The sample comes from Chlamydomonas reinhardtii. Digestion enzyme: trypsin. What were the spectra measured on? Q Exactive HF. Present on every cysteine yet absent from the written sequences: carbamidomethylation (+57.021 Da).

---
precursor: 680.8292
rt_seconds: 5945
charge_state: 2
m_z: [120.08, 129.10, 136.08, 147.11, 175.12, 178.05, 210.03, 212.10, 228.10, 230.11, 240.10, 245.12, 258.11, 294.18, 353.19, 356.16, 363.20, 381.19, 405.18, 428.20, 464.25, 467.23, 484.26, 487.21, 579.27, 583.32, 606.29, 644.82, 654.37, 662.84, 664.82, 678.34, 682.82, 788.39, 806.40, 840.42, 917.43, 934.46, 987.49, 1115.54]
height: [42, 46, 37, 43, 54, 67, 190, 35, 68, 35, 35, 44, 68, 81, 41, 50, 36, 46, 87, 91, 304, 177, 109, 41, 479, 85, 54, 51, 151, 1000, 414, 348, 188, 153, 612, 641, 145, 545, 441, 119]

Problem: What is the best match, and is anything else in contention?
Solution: SGTQFGEAVW[Trp->Kynurenin]FK
Reliability: 90%
Other possibilities: none

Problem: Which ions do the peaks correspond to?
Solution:
  840.42 y7
  987.49 y8
  467.23 y3-NH3
  654.37 y5
  484.26 y3
  405.18 FGEA internal
  583.32 y4
  294.18 y2
  228.10 b3-H2O
  258.11 GEA internal
  356.16 b4-H2O
  129.10 y1-H2O
  147.11 y1
  120.08 imm. F
  240.10 GEA-H2O internal

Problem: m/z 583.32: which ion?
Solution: That's y4 at m/z 583.32, in other words the last 4 residues (VWFK), charge 1+.

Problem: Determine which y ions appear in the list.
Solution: y1, y2, y3, y4, y5, y7 and y8.

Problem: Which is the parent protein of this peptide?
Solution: Chlorophyll a-b binding protein, chloroplastic (Lhcbm7, Q8S3T8), residues 113 to 124 (shared; other genes: 2).

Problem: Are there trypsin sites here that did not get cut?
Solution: No missed cleavages.